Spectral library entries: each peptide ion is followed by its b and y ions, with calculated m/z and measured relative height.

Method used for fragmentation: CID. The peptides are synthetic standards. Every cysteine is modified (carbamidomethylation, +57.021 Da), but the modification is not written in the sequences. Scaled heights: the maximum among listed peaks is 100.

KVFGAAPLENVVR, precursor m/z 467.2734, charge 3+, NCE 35
175.119	8 (y1)
244.153	4 (y4^2)
274.187	31 (y2)
287.671	4 (b6^2)
308.674	7 (y5^2)
336.197	35 (b7^2)
373.256	9 (y3)
375.239	3 (b3)
392.739	16 (b8^2)
413.743	100 (y7^2)
432.261	1 (b4)
449.261	28 (y8^2)
457.261	45 (b9^2)
487.299	46 (y4)
503.298	30 (b5)
513.291	1 (y10^2)
514.282	14 (b10^2)
563.816	43 (b11^2)
574.335	93 (b6)
586.825	4 (y11^2)
613.351	11 (b12^2)
616.341	42 (y5)
636.359	2 (y12^2)
671.388	3 (b7)
729.425	8 (y6)
784.472	9 (b8)
826.478	7 (y7)
913.514	3 (b9)

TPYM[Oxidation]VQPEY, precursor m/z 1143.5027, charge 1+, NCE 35
362.171	2 (b3)
408.177	14 (y3)
509.206	14 (b4)
536.235	6 (y4)
608.275	20 (b5)
635.304	10 (y5)
736.333	100 (b6)
782.339	3 (y6)
833.386	2 (b7)
945.402	5 (y7)
962.429	22 (b8)
1042.455	2 (y8)

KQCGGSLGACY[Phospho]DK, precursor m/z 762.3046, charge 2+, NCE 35
257.161	5 (b2)
262.140	7 (y2)
417.191	7 (b3)
430.208	1 (b9^2)
453.675	2 (y7^2)
474.213	7 (b4)
497.191	4 (y8^2)
505.169	32 (y3)
510.223	2 (b10^2)
531.234	6 (b5)
554.212	4 (y10^2)
618.266	17 (b6)
631.738	2 (b11^2)
634.228	3 (y11^2)
665.200	51 (y4)
689.252	69 (b12^2)
698.257	30 (y12^2)
731.350	54 (b7)
736.237	35 (y5)
788.372	12 (b8)
793.259	100 (y6)
859.409	39 (b9)
906.343	31 (y7)
993.375	21 (y8)
1019.440	21 (b10)
1050.396	17 (y9)
1107.418	46 (y10)
1262.469	13 (b11)
1267.448	40 (y11)
1377.496	40 (b12)
1395.507	9 (y12)

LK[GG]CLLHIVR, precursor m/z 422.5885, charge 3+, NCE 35
175.119	7 (y1)
178.618	1 (b2^2)
262.669	36 (y4^2)
274.187	17 (y2)
315.176	2 (b4^2)
319.211	5 (y5^2)
356.229	6 (b2)
371.718	2 (b5^2)
375.753	5 (y6^2)
387.271	45 (y3)
440.247	11 (b6^2)
455.768	68 (y7^2)
496.789	5 (b7^2)
516.260	4 (b3)
524.330	44 (y4)
546.323	2 (b8^2)
576.837	100 (y8^2)
629.344	11 (b4)
637.414	10 (y5)
742.428	9 (b5)
750.498	2 (y6)
879.487	1 (b6)
910.529	3 (y7)

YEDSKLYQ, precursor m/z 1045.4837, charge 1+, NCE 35
408.140	3 (b3)
495.172	10 (b4)
551.319	3 (y4)
623.267	20 (b5)
638.351	15 (y5)
736.351	59 (b6)
753.378	10 (y6)
882.420	2 (y7)
899.415	100 (b7)

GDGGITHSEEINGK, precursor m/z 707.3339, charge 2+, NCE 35
287.099	3 (b4)
318.177	10 (y3)
400.183	3 (b5)
431.261	7 (y4)
457.222	7 (y8^2)
492.207	2 (b10^2)
507.746	5 (y9^2)
548.749	3 (b11^2)
560.304	10 (y5)
564.288	71 (y10^2)
592.799	8 (y11^2)
605.770	3 (b12^2)
621.310	100 (y12^2)
634.281	18 (b13^2)
638.289	11 (b7)
678.823	5 (y13^2)
689.346	98 (y6)
725.321	5 (b8)
776.378	28 (y7)
854.364	7 (b9)
913.437	28 (y8)
983.406	15 (b10)
1014.485	36 (y9)
1096.491	18 (b11)
1210.533	10 (b12)
1267.555	7 (b13)

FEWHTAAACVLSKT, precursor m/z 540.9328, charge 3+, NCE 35
248.160	1 (y2)
274.176	1 (y5^2)
300.632	1 (b4^2)
335.193	4 (y3)
354.191	4 (y6^2)
386.674	1 (b6^2)
389.710	1 (y7^2)
422.193	2 (b7^2)
425.229	5 (y8^2)
448.277	16 (y4)
457.711	5 (b8^2)
460.747	3 (y9^2)
463.198	3 (b3)
511.271	5 (y10^2)
547.345	2 (y5)
587.261	5 (b10^2)
643.803	7 (b11^2)
672.840	3 (y12^2)
687.319	8 (b12^2)
701.304	2 (b5)
707.376	4 (y6)
737.361	1 (y13^2)
751.366	100 (b13^2)
772.341	6 (b6)
849.450	2 (y8)
914.416	2 (b8)

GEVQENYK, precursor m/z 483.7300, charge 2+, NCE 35
147.113	3 (y1)
187.071	29 (b2)
286.140	30 (b3)
310.176	10 (y2)
390.698	100 (y6^2)
414.198	10 (b4)
424.219	14 (y3)
543.241	9 (b5)
553.262	35 (y4)
657.284	4 (b6)
681.320	83 (y5)
780.389	52 (y6)
820.347	6 (b7)

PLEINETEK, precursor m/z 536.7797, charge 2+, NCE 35
211.144	18 (b2)
276.155	2 (y2)
340.187	16 (b3)
377.203	5 (y3)
453.271	7 (b4)
488.253	4 (y8^2)
506.246	5 (y4)
567.314	2 (b5)
620.289	21 (y5)
696.356	5 (b6)
733.373	30 (y6)
797.404	1 (b7)
862.415	100 (y7)
926.447	4 (b8)
975.499	19 (y8)

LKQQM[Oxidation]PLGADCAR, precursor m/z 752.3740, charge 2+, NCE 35
242.186	5 (b2)
370.245	9 (b3)
406.187	28 (y3)
430.208	4 (y8^2)
492.271	7 (b9^2)
498.303	2 (b4)
521.214	11 (y4)
592.251	5 (y5)
629.800	5 (b11^2)
645.339	19 (b5)
649.272	28 (y6)
665.318	7 (b12^2)
695.832	14 (y12^2)
762.356	4 (y7)
855.476	4 (b7)
859.409	100 (y8)
983.534	4 (b9)
1006.444	19 (y9)
1098.561	25 (b10)
1134.503	14 (y10)
1262.562	9 (y11)
1329.629	4 (b12)

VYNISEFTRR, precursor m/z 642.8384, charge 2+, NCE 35
263.139	6 (b2)
377.182	14 (b3)
398.209	2 (y6^2)
454.751	12 (y7^2)
490.266	6 (b4)
511.773	100 (y8^2)
555.783	8 (b9^2)
577.298	6 (b5)
579.336	18 (y4)
593.304	18 (y9^2)
706.341	4 (b6)
708.379	2 (y5)
795.411	8 (y6)
1022.538	2 (y8)
1110.558	12 (b9)

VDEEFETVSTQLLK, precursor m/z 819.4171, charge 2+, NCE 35
260.197	7 (y2)
373.281	12 (y3)
445.271	2 (y8^2)
473.188	10 (b4)
501.340	32 (y4)
602.387	20 (y5)
620.256	12 (b5)
689.419	100 (y6)
712.369	66 (y12^2)
749.299	15 (b6)
769.883	5 (y13^2)
788.488	46 (y7)
850.346	7 (b7)
889.535	32 (y8)
949.415	34 (b8)
1018.578	32 (y9)
1036.447	7 (b9)
1165.646	17 (y10)
1265.553	10 (b11)
1294.689	5 (y11)
1378.637	12 (b12)
1491.721	20 (b13)

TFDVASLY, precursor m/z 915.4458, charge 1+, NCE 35
364.150	6 (b3)
453.234	3 (y4)
463.219	3 (b4)
534.256	18 (b5)
552.303	3 (y5)
621.288	16 (b6)
667.330	2 (y6)
734.372	100 (b7)